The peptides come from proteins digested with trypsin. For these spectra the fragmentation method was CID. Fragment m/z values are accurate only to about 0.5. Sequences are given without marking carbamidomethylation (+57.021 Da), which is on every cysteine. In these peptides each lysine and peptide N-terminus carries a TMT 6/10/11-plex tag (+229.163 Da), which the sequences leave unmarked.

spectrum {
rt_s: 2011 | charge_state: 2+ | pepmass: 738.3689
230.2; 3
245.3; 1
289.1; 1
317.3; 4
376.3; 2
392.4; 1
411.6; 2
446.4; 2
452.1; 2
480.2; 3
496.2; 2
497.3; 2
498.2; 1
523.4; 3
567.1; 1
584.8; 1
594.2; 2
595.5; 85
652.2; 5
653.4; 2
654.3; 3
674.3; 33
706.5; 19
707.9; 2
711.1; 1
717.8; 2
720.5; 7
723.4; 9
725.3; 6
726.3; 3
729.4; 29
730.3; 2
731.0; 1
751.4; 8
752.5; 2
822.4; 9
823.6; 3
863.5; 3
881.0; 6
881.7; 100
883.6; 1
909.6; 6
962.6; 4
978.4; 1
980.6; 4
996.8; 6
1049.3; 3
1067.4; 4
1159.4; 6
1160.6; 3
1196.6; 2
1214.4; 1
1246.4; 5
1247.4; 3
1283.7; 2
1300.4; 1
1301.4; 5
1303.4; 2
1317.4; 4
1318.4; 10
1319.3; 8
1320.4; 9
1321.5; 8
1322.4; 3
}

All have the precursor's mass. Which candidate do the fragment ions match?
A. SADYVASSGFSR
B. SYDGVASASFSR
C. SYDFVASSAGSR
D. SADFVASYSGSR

Best fit: B

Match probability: 99%
Fragment ions: {"317.3": "b1", "480.2": "b2", "595.5": "b3", "652.2": "b4", "653.4": "b4 isotope", "654.3": "y6", "723.4": "a5", "725.3": "y7", "726.3": "y7 isotope", "729.4": "precursor-H2O++", "751.4": "b5", "752.5": "b5 isotope", "822.4": "b6", "823.6": "b6 isotope", "863.5": "y9-H2O", "881.7": "y9", "909.6": "b7", "962.6": "b8-H2O", "980.6": "b8", "1067.4": "b9", "1159.4": "y11", "1160.6": "y11 isotope", "1196.6": "b10-H2O", "1301.4": "b11"}